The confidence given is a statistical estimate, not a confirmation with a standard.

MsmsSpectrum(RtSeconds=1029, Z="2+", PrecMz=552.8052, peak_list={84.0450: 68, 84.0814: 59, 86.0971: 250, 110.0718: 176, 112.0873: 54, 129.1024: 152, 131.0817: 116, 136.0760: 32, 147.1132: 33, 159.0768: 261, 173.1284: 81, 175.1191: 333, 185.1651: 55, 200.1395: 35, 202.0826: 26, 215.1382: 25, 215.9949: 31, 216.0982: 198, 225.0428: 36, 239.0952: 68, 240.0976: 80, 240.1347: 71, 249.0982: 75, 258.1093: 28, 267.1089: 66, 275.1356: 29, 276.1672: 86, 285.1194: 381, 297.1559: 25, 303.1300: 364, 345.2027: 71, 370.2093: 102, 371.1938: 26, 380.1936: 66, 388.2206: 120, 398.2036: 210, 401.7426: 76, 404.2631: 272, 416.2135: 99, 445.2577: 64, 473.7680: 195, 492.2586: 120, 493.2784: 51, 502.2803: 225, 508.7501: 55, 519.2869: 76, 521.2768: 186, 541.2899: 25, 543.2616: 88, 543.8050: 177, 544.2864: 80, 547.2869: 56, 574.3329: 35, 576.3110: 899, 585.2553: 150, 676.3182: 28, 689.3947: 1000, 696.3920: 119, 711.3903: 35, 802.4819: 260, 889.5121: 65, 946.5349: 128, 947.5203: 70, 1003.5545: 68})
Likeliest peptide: TGGSILGDKTR
Match confidence: 0.99
Also possible: nothing close
Mass error: +2.1 ppm
Explained intensity: 73%
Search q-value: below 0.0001
Protein: ATPase/kinase associated with arginine transport (argK, Q0RFZ9)
Protein's organism: Frankia alni
Order not fixed by the main ion series: none
Peak assignments:
175.1191,y1
276.1672,y2
404.2631,y3
519.2869,y4
576.3110,y5
689.3947,y6
345.2027,y6(2+)
802.4819,y7
401.7426,y7(2+)
889.5121,y8
445.2577,y8(2+)
946.5349,y9
473.7680,y9(2+)
1003.5545,y10
502.2803,y10(2+)
159.0768,b2
216.0982,b3
303.1300,b4
416.2135,b5
493.2784,y10-H2O(2+)
285.1194,b4-H2O
398.2036,b5-H2O
131.0817,a2
275.1356,a4
388.2206,a5
543.8050,parent-H2O(2+)
544.2864,parent-NH3(2+)
202.0826,int. GGS
84.0814,immonium K-NH3
86.0971,immonium L/I
112.0873,immonium R-NH3

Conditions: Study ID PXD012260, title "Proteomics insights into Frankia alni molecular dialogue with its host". Material from Frankia alni ACN14a was analysed. Recorded for this sample: strain: ACN14a. Proteolysis was carried out with trypsin. Recorded on Q Exactive.